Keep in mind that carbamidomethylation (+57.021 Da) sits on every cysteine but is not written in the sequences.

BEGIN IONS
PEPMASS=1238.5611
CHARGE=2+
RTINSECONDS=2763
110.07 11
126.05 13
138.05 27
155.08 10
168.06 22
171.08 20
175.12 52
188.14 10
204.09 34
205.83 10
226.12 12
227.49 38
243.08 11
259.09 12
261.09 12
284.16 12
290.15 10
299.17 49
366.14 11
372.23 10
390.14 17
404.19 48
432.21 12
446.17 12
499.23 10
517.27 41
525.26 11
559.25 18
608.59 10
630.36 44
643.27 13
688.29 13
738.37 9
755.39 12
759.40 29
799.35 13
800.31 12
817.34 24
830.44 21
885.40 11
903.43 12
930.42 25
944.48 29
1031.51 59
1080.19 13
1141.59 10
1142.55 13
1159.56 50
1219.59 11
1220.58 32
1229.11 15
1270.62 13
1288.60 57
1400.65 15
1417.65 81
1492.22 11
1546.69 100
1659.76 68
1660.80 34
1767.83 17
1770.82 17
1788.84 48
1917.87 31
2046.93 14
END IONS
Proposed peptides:
  LGQMEEELEEEQSNAELLNDR	99%
Mods: none; Molecular formula: C100H162N28O43S; Calculated mass: 2475.1071 Da; Error: +0.2 ppm; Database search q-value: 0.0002; Source protein: Myosin heavy chain 14 (MYH14, A0AAA9S4Q7); Residues: 1850-1870; Organism: Bos taurus; Measured neutral mass: 2475.108 Da; Order not shown by the fragments: L1-Q3
Fragment assignments: 175.12 -> y(1), 243.08 -> int ME-H2O, 259.09 -> int EE, 261.09 -> int ME, 290.15 -> y(2), 299.17 -> b(3), 390.14 -> int MEE, 404.19 -> y(3), 446.17 -> int GQME, 517.27 -> y(4), 559.25 -> b(5), 630.36 -> y(5), 688.29 -> b(6), 759.40 -> y(6), 800.31 -> b(7)-NH3, 817.34 -> b(7), 830.44 -> y(7), 930.42 -> b(8), 944.48 -> y(8), 1031.51 -> y(9), 1142.55 -> y(10)-NH3, 1159.56 -> y(10), 1270.62 -> y(11)-H2O, 1288.60 -> y(11), 1417.65 -> y(12), 1546.69 -> y(13), 1659.76 -> y(14), 1770.82 -> y(15)-H2O, 1788.84 -> y(15), 1917.87 -> y(16), 2046.93 -> y(17)

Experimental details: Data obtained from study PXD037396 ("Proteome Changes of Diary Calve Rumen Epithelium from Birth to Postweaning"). Sample species: Bos taurus. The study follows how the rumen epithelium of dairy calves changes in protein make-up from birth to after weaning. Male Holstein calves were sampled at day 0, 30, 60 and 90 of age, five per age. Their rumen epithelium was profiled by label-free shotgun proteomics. The sample: strain: Holstein; material: rumen epithelium. Protease for the digest: trypsin. Fragmentation: HCD; instrument: Q Exactive HF.